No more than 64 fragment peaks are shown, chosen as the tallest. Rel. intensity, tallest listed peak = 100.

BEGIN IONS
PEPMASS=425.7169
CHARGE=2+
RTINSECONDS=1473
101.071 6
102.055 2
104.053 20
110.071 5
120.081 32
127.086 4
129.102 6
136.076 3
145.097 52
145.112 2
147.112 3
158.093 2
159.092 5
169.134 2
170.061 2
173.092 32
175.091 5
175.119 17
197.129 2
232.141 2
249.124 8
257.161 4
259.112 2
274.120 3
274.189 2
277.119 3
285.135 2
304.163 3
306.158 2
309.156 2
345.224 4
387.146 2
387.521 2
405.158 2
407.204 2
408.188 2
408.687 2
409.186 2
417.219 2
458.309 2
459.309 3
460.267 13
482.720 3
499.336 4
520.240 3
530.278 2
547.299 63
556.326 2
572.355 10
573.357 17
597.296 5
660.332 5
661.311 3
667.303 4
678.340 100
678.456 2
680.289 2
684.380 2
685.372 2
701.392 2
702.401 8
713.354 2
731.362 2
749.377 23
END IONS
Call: TAMSWVR (confident, 99%)
Calculated monoisotopic mass: 849.4167 Da | Precursor error: +3.0 ppm | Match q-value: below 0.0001 | From protein: Ribonuclease H (Celly_1250, F0RGP9) | Protein positions: 149-155 | Protein's organism: Cellulophaga lytica | Stretches of unproven order: none
Ions assigned: 678.340 y5, 547.299 y4, 145.097 a2, 173.092 b2, 749.377 y6, 104.053 imm M, 175.119 y1, 460.267 y3, 159.092 imm W, 660.332 y5-H2O, 257.161 y2-NH3, 661.311 y5-NH3, 274.120 SW internal, 274.189 y2, 405.158 MSW internal, 387.146 MSW-H2O internal, 530.278 y4-NH3, 731.362 y6-H2O, 158.093 y1-NH3
Probably mixed in: FENLIGR (2+), giving 232.141 y2, 277.119 b2, 345.224 y3, 458.309 y4, 572.355 y5, 701.392 y6

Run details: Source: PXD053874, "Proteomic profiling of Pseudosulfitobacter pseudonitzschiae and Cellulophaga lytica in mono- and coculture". Organisms in this study: Cellulophaga lytica and Pseudosulfitobacter pseudonitzschiae. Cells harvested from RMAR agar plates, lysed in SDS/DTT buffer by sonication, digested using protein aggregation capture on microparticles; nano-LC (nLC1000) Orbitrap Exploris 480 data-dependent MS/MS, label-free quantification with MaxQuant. Recorded for this sample: material: cells from agar colonies; medium: RMAR agar (1.2% agar). Cleavage enzyme: trypsin. The instrument in this experiment was Orbitrap Exploris 480; ions were fragmented by HCD.